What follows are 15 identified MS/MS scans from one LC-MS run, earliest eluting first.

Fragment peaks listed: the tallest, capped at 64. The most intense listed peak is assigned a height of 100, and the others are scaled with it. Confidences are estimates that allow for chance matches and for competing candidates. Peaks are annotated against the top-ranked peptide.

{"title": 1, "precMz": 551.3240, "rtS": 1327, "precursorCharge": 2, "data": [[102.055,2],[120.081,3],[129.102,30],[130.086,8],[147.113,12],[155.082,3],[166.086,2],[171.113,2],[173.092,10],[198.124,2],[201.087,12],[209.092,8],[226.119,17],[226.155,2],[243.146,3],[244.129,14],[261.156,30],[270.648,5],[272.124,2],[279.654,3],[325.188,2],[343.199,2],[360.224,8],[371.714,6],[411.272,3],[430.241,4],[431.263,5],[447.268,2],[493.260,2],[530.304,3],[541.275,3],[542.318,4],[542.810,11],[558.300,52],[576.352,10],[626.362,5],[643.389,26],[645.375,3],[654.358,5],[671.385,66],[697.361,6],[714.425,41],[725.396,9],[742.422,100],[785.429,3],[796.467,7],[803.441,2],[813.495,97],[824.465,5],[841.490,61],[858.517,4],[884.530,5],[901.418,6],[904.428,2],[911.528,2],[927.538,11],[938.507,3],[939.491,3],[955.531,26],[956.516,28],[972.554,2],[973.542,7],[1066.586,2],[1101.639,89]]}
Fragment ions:
- 129.102: y1-H2O
- 130.086: y1-NH3
- 147.113: y1
- 155.082: internal TA-H2O
- 171.113: internal AV
- 173.092: internal TA
- 243.146: y2-H2O
- 244.129: y2-NH3
- 261.156: y2
- 270.648: b5-H2O^2
- 279.654: b5^2
- 343.199: y3-NH3
- 360.224: y3
- 371.714: b7^2
- 430.241: b4
- 431.263: y4
- 530.304: a5
- 541.275: b5-NH3
- 542.318: p-H2O^2
- 542.810: p-NH3^2
- 558.300: b5
- 643.389: a6
- 654.358: b6-NH3
- 671.385: b6
- 714.425: a7
- 725.396: b7-NH3
- 742.422: b7
- 813.495: a8
- 824.465: b8-NH3
- 841.490: b8
- 927.538: a9
- 938.507: b9-NH3
- 955.531: b9
- 1101.639: p
Potential peptides: {"RTATQLAVNK": "99%"}
Elemental formula: C46H84N16O15
Monoisotopic mass: 1100.6302 Da
Species: Homo sapiens
Order taken from the database: R1-T4

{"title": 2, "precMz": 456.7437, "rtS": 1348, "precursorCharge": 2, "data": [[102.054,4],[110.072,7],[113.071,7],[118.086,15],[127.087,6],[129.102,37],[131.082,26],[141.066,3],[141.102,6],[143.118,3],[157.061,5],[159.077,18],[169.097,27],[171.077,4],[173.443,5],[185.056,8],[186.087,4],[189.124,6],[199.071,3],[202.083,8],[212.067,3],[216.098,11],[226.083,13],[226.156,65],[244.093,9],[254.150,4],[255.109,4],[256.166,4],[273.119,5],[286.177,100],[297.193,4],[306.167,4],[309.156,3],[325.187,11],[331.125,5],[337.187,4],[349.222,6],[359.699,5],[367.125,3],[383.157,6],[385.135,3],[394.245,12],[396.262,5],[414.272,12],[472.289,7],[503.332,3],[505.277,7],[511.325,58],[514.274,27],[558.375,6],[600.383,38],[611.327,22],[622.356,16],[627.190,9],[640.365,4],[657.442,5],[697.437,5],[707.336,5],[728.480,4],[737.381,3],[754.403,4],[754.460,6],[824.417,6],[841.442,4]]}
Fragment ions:
- 102.054: E immonium
- 118.086: y1
- 131.082: a2
- 141.066: b2-H2O
- 159.077: b2
- 189.124: y2
- 255.109: b3-H2O
- 256.166: y5^2
- 273.119: b3
- 286.177: y3
- 297.193: internal KPA
- 331.125: internal SNE
- 385.135: b4-NH3
- 394.245: internal PKPA
- 396.262: y4-H2O
- 414.272: y4
- 511.325: y5
- 622.356: y6-H2O
- 640.365: y6
- 707.336: b7-NH3
- 737.381: y7-NH3
- 754.403: y7
- 824.417: y8-NH3
- 841.442: y8
Potential peptides: {"ASNEPKPAV": "99%"}
Elemental formula: C39H65N11O14
Monoisotopic mass: 911.4712 Da
Species: Homo sapiens
Order taken from the database: none

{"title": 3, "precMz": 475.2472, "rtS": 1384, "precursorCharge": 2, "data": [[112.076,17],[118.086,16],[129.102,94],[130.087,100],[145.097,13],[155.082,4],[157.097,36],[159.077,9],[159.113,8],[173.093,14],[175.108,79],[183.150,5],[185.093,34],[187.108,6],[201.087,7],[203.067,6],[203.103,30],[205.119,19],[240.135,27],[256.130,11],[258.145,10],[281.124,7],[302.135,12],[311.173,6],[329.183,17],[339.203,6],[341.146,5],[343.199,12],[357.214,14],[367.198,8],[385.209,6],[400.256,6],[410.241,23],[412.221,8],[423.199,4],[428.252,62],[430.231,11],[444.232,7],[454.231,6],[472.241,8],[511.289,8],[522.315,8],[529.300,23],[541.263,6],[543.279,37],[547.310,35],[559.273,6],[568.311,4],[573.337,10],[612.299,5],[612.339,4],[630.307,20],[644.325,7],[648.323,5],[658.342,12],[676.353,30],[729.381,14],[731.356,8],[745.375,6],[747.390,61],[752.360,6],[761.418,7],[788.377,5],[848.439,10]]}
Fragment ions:
- 118.086: y1
- 175.108: a2
- 185.093: b2-H2O
- 187.108: y2-H2O
- 203.103: b2
- 205.119: y2
- 256.130: b3-H2O
- 302.135: y3-H2O
- 311.173: internal AEK-H2O
- 329.183: internal AEK
- 339.203: internal EKV-H2O
- 343.199: internal KVD
- 357.214: internal EKV
- 428.252: internal AEKV
- 430.231: internal TAEK
- 472.241: internal EKVD
- 529.300: y5-H2O
- 547.310: y5
- 612.339: b6-H2O
- 658.342: y6-H2O
- 676.353: y6
- 729.381: y7-H2O
- 745.375: b7
- 747.390: y7
- 848.439: y8
Potential peptides: {"TTAEKVDSV": "99%"}
Elemental formula: C39H68N10O17
Monoisotopic mass: 948.4764 Da
Species: Homo sapiens
Order taken from the database: K5-D7

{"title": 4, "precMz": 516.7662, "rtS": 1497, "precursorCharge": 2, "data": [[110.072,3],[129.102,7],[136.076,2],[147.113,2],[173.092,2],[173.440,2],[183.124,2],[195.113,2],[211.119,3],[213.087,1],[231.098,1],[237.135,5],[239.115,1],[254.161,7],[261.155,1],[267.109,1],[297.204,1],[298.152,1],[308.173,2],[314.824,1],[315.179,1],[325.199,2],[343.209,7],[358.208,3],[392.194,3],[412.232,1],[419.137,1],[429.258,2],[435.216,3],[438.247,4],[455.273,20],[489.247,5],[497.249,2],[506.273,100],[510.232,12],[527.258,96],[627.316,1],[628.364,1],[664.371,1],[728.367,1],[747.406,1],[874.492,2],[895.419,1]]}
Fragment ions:
- 136.076: Y immonium
- 211.119: b2-NH3
- 213.087: internal PD
- 254.161: internal PR
- 298.152: b3-NH3
- 315.179: b3
- 325.199: internal PRA
- 392.194: y3-NH3
- 412.232: b4
- 489.247: y4-NH3
- 506.273: y4
- 510.232: b5-NH3
- 527.258: b5
Potential peptides: {"RASPDPRAY": "90%"}
Elemental formula: C44H69N15O14
Monoisotopic mass: 1031.5148 Da
Species: Homo sapiens
Order taken from the database: R1-S3, P6-Y9

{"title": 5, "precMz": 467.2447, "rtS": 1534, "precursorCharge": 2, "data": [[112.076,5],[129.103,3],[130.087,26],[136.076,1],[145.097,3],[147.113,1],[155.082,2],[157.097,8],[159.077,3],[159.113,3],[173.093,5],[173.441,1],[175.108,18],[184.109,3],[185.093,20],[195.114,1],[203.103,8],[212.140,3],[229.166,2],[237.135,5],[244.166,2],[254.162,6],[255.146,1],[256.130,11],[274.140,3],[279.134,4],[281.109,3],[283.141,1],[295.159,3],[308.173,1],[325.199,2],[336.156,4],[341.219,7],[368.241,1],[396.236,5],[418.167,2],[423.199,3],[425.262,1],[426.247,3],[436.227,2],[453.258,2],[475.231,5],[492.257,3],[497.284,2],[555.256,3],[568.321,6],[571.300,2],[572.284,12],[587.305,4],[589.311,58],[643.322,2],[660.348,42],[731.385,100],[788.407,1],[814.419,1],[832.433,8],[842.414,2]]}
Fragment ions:
- 136.076: Y immonium
- 145.097: internal TA-CO
- 155.082: internal GP
- 173.093: internal TA
- 175.108: a2
- 185.093: b2-H2O
- 203.103: b2
- 254.162: internal PR
- 256.130: b3-H2O
- 274.140: b3
- 279.134: y2
- 295.159: y5^2
- 325.199: internal APR
- 336.156: y3
- 396.236: internal AAPR
- 475.231: y4-NH3
- 492.257: y4
- 572.284: y5-NH3
- 589.311: y5
- 643.322: y6-NH3
- 660.348: y6
- 731.385: y7
- 814.419: y8-H2O
- 832.433: y8
Potential peptides: {"TTAAPRGPY": "99%"}
Elemental formula: C41H64N12O13
Monoisotopic mass: 932.4716 Da
Species: Homo sapiens
Order taken from the database: P8-Y9

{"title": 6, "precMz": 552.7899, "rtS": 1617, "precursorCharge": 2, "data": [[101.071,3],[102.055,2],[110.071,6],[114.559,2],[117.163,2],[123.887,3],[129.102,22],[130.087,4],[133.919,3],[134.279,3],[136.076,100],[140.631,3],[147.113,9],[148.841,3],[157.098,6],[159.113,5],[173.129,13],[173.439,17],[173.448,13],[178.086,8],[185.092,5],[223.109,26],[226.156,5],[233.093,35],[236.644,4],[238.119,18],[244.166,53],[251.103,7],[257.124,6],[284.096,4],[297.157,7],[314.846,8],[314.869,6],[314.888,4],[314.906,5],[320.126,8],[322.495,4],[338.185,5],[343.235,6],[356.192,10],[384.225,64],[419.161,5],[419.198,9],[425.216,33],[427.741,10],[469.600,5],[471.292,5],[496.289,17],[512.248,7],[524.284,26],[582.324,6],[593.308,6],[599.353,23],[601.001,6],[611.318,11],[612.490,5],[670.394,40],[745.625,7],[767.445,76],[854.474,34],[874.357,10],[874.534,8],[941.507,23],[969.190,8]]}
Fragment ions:
- 101.071: Q immonium
- 129.102: y1-H2O
- 130.087: y1-NH3
- 136.076: Y immonium
- 147.113: y1
- 157.098: internal SP-CO
- 185.092: internal SP
- 223.109: a2
- 226.156: y2-H2O
- 233.093: b2-H2O
- 244.166: y2
- 251.103: b2
- 257.124: internal QQ
- 297.157: internal PAQ
- 320.126: b3-H2O
- 343.235: y3
- 356.192: internal QQV
- 384.225: y7^2
- 425.216: internal PAQQ
- 427.741: y8^2
- 471.292: y4
- 524.284: internal PAQQV
- 582.324: y5-NH3
- 599.353: y5
- 670.394: y6
- 767.445: y7
- 854.474: y8
- 941.507: y9
Potential peptides: {"YSSPAQQVPK": "99%"}
Elemental formula: C49H77N13O16
Monoisotopic mass: 1103.5611 Da
Species: Homo sapiens
Order taken from the database: none

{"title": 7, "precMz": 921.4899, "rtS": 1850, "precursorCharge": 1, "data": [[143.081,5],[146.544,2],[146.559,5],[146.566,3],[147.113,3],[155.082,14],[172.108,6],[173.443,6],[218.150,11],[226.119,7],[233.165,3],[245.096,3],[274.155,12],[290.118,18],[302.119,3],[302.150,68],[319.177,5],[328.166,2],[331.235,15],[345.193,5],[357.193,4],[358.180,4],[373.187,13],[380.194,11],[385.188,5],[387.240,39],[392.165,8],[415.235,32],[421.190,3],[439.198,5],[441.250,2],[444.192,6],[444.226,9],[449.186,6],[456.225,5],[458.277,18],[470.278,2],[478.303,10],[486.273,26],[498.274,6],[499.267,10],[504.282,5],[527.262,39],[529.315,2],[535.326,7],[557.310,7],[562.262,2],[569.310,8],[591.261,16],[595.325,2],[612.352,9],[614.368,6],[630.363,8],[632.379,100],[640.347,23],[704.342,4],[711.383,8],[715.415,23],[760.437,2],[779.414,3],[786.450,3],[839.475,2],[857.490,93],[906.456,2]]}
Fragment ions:
- 143.081: b2
- 147.113: y1
- 218.150: y2
- 226.119: b3-CH4SO
- 290.118: b3
- 302.119: internal M(ox)PG
- 302.150: internal PGF
- 331.235: y3
- 380.194: b5-CH4SO
- 415.235: internal PGFI
- 444.192: b5
- 449.186: internal M(ox)PGF
- 478.303: y4
- 486.273: internal PGFIA
- 527.262: b6-CH4SO
- 535.326: y5
- 591.261: b6
- 632.379: y6
- 640.347: b7-CH4SO
- 704.342: b7
- 711.383: b8-CH4SO
- 715.415: y7-CH4SO
- 779.414: y7
- 786.450: y8-CH4SO
- 857.490: p-CH4SO
Potential peptides: {"AAM(ox)PGFIAK": "99%"}
Elemental formula: C42H68N10O11S
Monoisotopic mass: 920.4790 Da
Species: Homo sapiens
Order taken from the database: none

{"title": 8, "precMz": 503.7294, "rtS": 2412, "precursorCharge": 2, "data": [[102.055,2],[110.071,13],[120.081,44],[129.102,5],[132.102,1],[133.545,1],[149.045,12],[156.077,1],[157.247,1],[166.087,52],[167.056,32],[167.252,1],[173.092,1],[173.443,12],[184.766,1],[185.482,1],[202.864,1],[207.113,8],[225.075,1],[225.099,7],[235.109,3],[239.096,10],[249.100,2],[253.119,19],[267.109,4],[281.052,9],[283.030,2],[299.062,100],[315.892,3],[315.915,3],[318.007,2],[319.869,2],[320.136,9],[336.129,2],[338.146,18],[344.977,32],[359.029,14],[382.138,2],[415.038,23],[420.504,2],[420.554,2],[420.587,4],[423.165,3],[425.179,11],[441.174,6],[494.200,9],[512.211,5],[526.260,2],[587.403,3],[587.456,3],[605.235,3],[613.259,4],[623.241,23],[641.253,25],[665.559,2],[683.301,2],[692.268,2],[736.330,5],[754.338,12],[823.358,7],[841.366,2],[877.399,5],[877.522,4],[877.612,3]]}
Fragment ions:
- 102.055: E immonium
- 110.071: H immonium
- 120.081: F immonium
- 166.087: y1
- 173.092: a2
- 225.099: internal HS
- 235.109: y2-H2O
- 249.100: internal EH-H2O
- 253.119: y2
- 267.109: internal EH
- 320.136: b3-H2O
- 338.146: b3
- 425.179: b4
- 441.174: internal EHSS
- 494.200: b5-H2O
- 512.211: b5
- 613.259: a6
- 623.241: b6-H2O
- 641.253: b6
- 736.330: b7-H2O
- 754.338: b7
- 823.358: b8-H2O
- 841.366: b8
Potential peptides: {"AEHSSELSF": "99%"}
Elemental formula: C43H63N11O17
Monoisotopic mass: 1005.4403 Da
Species: Homo sapiens
Order taken from the database: A1-H3

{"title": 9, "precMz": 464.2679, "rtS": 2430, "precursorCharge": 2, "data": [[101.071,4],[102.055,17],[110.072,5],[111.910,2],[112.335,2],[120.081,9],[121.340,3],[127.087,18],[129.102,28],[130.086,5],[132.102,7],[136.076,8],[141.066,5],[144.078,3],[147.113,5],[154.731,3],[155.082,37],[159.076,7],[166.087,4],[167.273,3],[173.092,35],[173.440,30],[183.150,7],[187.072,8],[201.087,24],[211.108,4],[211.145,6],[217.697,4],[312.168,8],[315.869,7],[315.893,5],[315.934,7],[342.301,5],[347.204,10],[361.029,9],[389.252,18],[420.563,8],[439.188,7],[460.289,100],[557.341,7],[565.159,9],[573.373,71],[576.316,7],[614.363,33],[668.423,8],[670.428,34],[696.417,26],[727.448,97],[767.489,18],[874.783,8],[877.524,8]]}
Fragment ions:
- 102.055: E immonium
- 127.087: internal GP-CO
- 132.102: y1
- 155.082: internal GP
- 159.076: internal EG-CO
- 173.092: a2
- 183.150: internal PL-CO
- 187.072: internal EG
- 201.087: b2
- 211.145: internal PL
- 389.252: y3
- 460.289: y4
- 573.373: y5
- 670.428: y6
- 727.448: y7
Potential peptides: {"AEGPLATRI": "99%"}
Elemental formula: C40H70N12O13
Monoisotopic mass: 926.5185 Da
Species: Homo sapiens
Order taken from the database: A1-E2, T7-R8

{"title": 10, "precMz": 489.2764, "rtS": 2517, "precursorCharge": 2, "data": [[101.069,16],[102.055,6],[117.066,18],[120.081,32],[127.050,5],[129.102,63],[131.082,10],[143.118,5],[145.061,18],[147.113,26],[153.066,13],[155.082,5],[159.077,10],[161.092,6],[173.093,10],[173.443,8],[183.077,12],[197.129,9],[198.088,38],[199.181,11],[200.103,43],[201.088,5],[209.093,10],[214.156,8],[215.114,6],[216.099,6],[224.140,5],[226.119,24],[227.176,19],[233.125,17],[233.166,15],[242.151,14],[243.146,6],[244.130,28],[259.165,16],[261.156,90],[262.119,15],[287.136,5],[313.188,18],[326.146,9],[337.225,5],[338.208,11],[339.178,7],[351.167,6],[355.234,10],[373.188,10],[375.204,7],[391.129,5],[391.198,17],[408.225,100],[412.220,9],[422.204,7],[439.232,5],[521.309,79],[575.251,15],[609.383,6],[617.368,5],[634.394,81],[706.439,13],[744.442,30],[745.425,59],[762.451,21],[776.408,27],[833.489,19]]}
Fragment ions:
- 117.066: a2
- 120.081: F immonium
- 127.050: b2-H2O
- 129.102: y1-H2O
- 131.082: internal SA-CO
- 145.061: b2
- 147.113: y1
- 159.077: internal SA
- 198.088: b3-H2O
- 199.181: internal LL-CO
- 200.103: internal AQ
- 214.156: internal QL-CO
- 216.099: b3
- 227.176: internal LL
- 242.151: internal QL
- 243.146: y2-H2O
- 244.130: y2-NH3
- 261.156: y2
- 262.119: internal FN
- 287.136: internal SAQ
- 313.188: internal AQL
- 326.146: b4-H2O
- 355.234: internal QLL
- 375.204: internal LFN
- 391.198: y3-NH3
- 408.225: y3
- 439.232: b5-H2O
- 521.309: y4
- 617.368: y5-NH3
- 634.394: y5
- 745.425: y6-NH3
- 762.451: y6
- 833.489: y7
Potential peptides: {"GSAQLLFNK": "99%"}
Elemental formula: C44H72N12O13
Monoisotopic mass: 976.5342 Da
Species: Homo sapiens
Order taken from the database: G1-S2

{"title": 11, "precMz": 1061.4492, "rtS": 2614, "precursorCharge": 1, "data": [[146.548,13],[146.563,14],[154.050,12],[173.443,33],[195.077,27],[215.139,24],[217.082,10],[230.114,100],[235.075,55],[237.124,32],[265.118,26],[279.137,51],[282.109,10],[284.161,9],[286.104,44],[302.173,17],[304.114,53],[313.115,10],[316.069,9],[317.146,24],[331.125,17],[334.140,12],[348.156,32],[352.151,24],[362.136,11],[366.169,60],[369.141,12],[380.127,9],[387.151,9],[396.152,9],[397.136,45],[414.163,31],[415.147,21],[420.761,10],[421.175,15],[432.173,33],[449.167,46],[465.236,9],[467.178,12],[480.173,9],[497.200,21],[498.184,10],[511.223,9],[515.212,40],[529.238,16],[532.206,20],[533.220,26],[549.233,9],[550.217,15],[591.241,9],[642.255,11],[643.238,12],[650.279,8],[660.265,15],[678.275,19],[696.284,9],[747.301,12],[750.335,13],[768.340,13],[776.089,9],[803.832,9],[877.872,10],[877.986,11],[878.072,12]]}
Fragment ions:
- 215.139: y2-CH4SO
- 230.114: b2
- 279.137: y2
- 286.104: internal SDT-H2O
- 302.173: y3-CH4SO
- 304.114: internal SDT
- 313.115: internal QSD-H2O
- 317.146: b3
- 331.125: internal QSD
- 334.140: internal TYS-H2O
- 348.156: y3-H2O
- 352.151: internal TYS
- 366.169: y3
- 414.163: b4-H2O
- 415.147: b4-NH3
- 432.173: b4
- 465.236: y4-CH4SO
- 467.178: internal SDTY
- 511.223: y4-H2O
- 515.212: b5-H2O
- 529.238: y4
- 533.220: b5
- 678.275: b6-H2O
- 696.284: b6
- 768.340: y7-CH4SO
Potential peptides: {"TQSDTYSM(ox)L": "99%"}
Elemental formula: C43H68N10O19S
Monoisotopic mass: 1060.4383 Da
Species: Homo sapiens
Order taken from the database: T1-Q2, M8-L9

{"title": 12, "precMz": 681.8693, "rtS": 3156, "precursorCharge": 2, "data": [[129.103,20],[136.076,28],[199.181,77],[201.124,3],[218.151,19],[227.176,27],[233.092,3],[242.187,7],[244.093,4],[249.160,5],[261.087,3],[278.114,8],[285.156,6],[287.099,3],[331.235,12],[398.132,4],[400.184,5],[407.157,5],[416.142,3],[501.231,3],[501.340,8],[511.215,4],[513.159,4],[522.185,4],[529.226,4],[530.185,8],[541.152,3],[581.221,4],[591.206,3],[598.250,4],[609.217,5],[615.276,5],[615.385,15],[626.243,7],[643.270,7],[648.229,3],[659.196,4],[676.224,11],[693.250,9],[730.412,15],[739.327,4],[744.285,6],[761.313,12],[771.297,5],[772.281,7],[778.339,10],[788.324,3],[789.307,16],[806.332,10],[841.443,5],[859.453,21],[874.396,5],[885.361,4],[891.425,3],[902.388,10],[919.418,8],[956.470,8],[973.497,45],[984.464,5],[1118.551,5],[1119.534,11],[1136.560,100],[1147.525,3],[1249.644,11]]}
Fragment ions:
- 136.076: Y immonium
- 199.181: a2
- 201.124: y2-NH3
- 218.151: y2
- 227.176: b2
- 242.187: internal IK
- 244.093: internal NE
- 278.114: internal YN
- 285.156: internal NGI
- 287.099: internal DNG
- 331.235: y3
- 400.184: internal DNGI
- 407.157: internal YNE
- 416.142: internal EDNG
- 501.340: y5
- 522.185: internal YNED
- 615.385: y6
- 730.412: y7
- 841.443: y8-H2O
- 859.453: y8
- 891.425: a8
- 902.388: b8-NH3
- 919.418: b8
- 956.470: y9-NH3
- 973.497: y9
- 1118.551: y10-H2O
- 1119.534: y10-NH3
- 1136.560: y10
- 1249.644: y11
Potential peptides: {"IIYNEDNGIIKA": "99%"}
Elemental formula: C61H99N15O20
Monoisotopic mass: 1361.7191 Da
Species: Homo sapiens
Order taken from the database: K11-A12

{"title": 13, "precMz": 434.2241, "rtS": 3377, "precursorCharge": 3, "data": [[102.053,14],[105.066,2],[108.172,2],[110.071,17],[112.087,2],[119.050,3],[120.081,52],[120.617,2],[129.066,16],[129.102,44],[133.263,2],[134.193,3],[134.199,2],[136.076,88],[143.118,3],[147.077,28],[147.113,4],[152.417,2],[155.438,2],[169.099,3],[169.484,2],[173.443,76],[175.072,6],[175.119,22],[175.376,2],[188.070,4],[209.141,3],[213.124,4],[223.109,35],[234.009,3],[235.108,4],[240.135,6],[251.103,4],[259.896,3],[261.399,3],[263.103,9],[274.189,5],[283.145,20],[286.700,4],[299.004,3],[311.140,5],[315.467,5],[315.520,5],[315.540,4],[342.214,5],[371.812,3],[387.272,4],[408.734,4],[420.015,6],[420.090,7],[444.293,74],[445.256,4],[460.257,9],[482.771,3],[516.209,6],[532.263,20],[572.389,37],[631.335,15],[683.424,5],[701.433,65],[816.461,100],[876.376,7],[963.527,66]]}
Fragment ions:
- 112.087: R-NH3 immonium
- 120.081: F immonium
- 136.076: Y immonium
- 147.077: a2
- 175.072: b2
- 175.119: y1
- 223.109: internal SY-CO
- 235.108: internal FD-CO
- 251.103: internal SY
- 263.103: internal FD
- 274.189: y2
- 283.145: internal YF-CO
- 286.700: y5^2
- 311.140: internal YF
- 342.214: y6-H2O^2
- 387.272: y3
- 408.734: y7^2
- 444.293: y4
- 572.389: y5
- 683.424: y6-H2O
- 701.433: y6
- 816.461: y7
- 963.527: y8
Potential peptides: {"SSYFDEKGLVR": "99%"}
Elemental formula: C58H89N15O19
Monoisotopic mass: 1299.6459 Da
Species: Homo sapiens
Order taken from the database: none

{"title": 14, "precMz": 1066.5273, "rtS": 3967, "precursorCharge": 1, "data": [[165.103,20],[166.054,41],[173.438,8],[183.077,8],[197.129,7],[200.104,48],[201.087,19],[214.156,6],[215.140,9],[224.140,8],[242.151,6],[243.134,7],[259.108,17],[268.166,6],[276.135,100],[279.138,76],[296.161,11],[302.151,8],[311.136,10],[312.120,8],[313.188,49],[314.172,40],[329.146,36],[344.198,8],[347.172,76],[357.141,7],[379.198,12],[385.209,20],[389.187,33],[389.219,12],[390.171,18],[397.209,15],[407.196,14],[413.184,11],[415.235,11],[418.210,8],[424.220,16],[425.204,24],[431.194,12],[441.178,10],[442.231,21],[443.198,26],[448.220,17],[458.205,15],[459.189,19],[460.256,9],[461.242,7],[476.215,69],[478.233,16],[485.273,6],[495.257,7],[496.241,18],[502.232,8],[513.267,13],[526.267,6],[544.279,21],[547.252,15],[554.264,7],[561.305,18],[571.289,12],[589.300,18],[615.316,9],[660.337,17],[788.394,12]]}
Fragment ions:
- 166.054: y1
- 215.140: y2-CH4SO
- 276.135: b2
- 279.138: y2
- 296.161: internal AEI-H2O
- 311.136: internal QAE-H2O
- 313.188: internal IAQ
- 314.172: internal AEI
- 329.146: internal QAE
- 347.172: b3
- 385.209: internal AEIA
- 389.187: y3-H2O
- 407.196: y3
- 442.231: internal QAEI
- 448.220: a4
- 458.205: b4-H2O
- 459.189: b4-NH3
- 476.215: b4
- 478.233: y4
- 561.305: a5
- 571.289: b5-H2O
- 589.300: b5
- 660.337: b6
- 788.394: b7
Potential peptides: {"FQAEIAQLM(ox)": "99%"}
Elemental formula: C47H75N11O15S
Monoisotopic mass: 1065.5165 Da
Order taken from the database: F1-Q2

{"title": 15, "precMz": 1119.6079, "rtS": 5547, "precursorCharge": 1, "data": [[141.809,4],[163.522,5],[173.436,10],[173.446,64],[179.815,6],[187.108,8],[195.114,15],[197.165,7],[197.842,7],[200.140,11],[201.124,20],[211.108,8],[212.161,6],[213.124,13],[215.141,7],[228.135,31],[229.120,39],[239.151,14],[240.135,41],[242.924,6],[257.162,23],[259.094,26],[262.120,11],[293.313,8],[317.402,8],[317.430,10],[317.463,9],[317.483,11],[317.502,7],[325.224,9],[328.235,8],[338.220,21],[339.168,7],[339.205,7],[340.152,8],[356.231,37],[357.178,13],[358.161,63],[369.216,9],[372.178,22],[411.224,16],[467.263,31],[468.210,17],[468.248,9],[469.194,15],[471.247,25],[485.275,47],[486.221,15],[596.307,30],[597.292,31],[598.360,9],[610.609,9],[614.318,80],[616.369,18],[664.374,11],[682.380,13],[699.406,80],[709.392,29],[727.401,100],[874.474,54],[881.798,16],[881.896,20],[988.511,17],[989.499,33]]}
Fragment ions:
- 228.135: y2-H2O
- 257.162: b2
- 328.235: a3
- 339.168: internal QVE-H2O
- 340.152: internal VEE-H2O
- 356.231: b3
- 357.178: internal QVE
- 358.161: internal VEE
- 372.178: internal EEI
- 467.263: b4-H2O
- 468.248: b4-NH3
- 471.247: internal VEEI
- 485.275: b4
- 486.221: internal QVEE
- 596.307: b5-H2O
- 597.292: b5-NH3
- 614.318: b5
- 699.406: a6
- 709.392: b6-H2O
- 727.401: b6
- 874.474: b7
- 988.511: b8
Potential peptides: {"KQVEEIFNL": "99%"}
Elemental formula: C51H82N12O16
Monoisotopic mass: 1118.5972 Da
Species: Homo sapiens
Order taken from the database: K1-Q2

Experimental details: Derived from Homo sapiens. The samples were not digested with a protease. Data were collected on Orbitrap Fusion.